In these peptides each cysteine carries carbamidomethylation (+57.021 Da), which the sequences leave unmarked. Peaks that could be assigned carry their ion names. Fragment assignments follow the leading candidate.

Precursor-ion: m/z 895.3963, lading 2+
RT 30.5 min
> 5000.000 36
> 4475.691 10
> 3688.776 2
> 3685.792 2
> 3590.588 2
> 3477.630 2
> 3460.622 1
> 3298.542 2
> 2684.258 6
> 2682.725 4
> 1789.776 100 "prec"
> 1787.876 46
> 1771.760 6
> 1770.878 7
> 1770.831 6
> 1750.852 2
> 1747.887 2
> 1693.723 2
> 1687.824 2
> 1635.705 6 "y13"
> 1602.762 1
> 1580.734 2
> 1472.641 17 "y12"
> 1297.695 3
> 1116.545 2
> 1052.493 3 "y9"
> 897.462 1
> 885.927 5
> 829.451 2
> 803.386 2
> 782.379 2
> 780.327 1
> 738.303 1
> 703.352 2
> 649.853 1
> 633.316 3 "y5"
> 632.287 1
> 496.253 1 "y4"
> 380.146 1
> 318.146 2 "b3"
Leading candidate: PGYPCYGTNFHGTYR (strong, 90%)
Elemental formula: C81H108N22O23S | Calculated monoisotopic mass: 1788.7678 Da | Precursor error: +5.7 ppm | Matched intensity: 44% | Source protein: Keratin-associated protein 7-1 (Krtap7-1, Q9D3I6) | Position in protein: 12-26 | Peptide ends: one end was not made by the enzyme

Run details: Species of origin: Mus musculus. Recorded for this sample: material: bone marrow myeloma cells; treatment: immunoprecipitation with anti-YBX1 antibody; extract: YBX1 immunoprecipitate, in-gel trypsin digest. The sample was digested using trypsin. Setup: Q Exactive HF, CID.